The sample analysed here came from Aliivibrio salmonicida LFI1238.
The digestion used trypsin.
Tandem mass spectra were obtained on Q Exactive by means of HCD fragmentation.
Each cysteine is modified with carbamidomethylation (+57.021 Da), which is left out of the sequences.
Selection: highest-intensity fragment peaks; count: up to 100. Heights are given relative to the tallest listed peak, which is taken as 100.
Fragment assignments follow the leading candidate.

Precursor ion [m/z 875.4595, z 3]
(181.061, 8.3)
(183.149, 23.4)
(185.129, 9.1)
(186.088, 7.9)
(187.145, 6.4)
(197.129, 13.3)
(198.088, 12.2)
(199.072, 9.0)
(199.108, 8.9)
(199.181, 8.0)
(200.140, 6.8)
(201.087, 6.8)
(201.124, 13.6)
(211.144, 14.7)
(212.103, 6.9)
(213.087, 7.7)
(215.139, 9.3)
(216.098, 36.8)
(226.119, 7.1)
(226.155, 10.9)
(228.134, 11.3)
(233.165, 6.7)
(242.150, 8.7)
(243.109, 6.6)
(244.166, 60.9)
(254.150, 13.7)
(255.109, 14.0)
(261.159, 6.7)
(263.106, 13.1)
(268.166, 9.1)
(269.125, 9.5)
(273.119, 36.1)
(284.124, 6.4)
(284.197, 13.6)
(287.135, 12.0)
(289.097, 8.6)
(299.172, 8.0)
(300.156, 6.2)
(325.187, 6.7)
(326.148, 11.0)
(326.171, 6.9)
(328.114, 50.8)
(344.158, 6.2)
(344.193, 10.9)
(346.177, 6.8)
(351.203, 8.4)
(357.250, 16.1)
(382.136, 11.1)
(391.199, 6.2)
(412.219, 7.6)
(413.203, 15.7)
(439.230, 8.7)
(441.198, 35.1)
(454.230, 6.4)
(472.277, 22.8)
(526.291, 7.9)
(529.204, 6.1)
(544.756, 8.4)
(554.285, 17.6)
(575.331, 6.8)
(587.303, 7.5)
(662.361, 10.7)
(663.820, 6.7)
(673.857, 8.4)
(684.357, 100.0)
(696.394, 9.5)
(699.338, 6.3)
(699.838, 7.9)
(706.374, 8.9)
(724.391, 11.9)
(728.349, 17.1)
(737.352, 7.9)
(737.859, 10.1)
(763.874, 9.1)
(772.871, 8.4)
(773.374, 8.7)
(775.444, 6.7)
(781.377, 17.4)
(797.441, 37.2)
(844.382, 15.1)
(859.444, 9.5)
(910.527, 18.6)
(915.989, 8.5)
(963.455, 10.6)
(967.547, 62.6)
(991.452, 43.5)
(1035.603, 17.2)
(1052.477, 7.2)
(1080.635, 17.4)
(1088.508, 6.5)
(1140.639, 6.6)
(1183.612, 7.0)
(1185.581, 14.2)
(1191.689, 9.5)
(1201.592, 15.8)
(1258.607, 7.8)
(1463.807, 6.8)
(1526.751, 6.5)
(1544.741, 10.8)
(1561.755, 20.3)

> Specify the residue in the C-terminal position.
Lysine, i.e. K.

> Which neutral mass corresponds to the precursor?
It comes to 2623.357 Da, via (m/z − 1.00728) × 3.

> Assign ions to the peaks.
244.166 y2
357.250 y3
472.277 y4
587.303 y5
684.357 y6
797.441 y7
910.527 y8
967.547 y9
1080.635 y10
201.124 b2
844.382 b7
991.452 b8
1088.508 b9
544.756 b9(2+)
1201.592 b10
1258.607 b11
737.352 b14(2+)
1544.741 b15
772.871 b15(2+)
226.155 y2-H2O
346.177 b3-H2O
699.838 b13-H2O(2+)
728.349 b14-H2O(2+)
763.874 b15-H2O(2+)
963.455 a8
186.088 int. GGA
198.088 int. GTG-H2O
216.098 int. GTG
242.150 int. GAL
268.166 int. PLG
273.119 int. GTGG
284.197 int. LGL
287.135 int. TGGA
299.172 int. GGAL
326.171 int. LPD
328.114 int. PDD
382.136 int. HED
441.198 int. LPDD
529.204 int. HEDF
737.859 b14(2+) isotope
773.374 b15(2+) isotope

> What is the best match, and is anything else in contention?
* ISYVHEDFPLGTGGALGLLPDDLPK: 99%

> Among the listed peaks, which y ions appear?
y2, y3, y4, y5, y6, y7, y8, y9 and y10.